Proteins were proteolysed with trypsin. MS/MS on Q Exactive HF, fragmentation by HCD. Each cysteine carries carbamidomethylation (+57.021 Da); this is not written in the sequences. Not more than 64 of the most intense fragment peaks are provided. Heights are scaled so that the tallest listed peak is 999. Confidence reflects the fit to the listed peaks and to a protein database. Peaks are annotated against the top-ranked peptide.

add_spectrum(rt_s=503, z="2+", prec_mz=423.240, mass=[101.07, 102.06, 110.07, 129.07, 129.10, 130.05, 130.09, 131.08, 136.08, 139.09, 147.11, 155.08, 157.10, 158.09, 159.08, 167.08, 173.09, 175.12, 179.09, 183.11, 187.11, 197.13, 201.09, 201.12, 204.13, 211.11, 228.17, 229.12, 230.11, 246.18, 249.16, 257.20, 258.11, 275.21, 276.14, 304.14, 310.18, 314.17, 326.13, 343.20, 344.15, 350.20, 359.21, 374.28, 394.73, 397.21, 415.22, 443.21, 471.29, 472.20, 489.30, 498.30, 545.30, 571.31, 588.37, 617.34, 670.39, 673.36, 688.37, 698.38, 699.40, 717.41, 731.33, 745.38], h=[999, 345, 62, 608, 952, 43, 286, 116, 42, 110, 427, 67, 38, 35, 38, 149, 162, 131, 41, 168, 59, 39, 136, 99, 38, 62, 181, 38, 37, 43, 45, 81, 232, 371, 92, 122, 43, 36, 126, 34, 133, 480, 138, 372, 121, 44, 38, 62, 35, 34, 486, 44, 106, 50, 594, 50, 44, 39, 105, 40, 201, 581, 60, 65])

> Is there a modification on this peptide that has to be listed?
No.

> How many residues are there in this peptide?
It contains 8 residues.

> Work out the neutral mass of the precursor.
(m/z − 1.00728) × 2 = 844.465 Da.

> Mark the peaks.
101.07 [a(2)], 129.10 [y(1)-18], 129.07 [b(2)], 588.37 [y(5)], 717.41 [y(6)], 489.30 [y(4)], 350.20 [y(6)-18^2], 147.11 [y(1)], 374.28 [y(3)], 275.21 [y(2)], 102.06 [imm E], 130.09 [y(1)-17], 258.11 [b(3)], 699.40 [y(6)-18], 228.17 [VK internal], 173.09 [AE-28 internal], 201.09 [AE internal], 344.15 [EVD internal], 326.13 [EVD-18 internal], 394.73 [y(7)^2], 201.12 [EV-28 internal], 257.20 [y(2)-18], 443.21 [EVDV internal], 211.11 [EV-18 internal], 229.12 [EV internal], 230.11 [a(3)], 314.17 [VDV internal], 471.29 [y(4)-18], 343.20 [DVK internal], 472.20 [b(5)]

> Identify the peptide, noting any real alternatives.
GAEVDVKK, probability 99%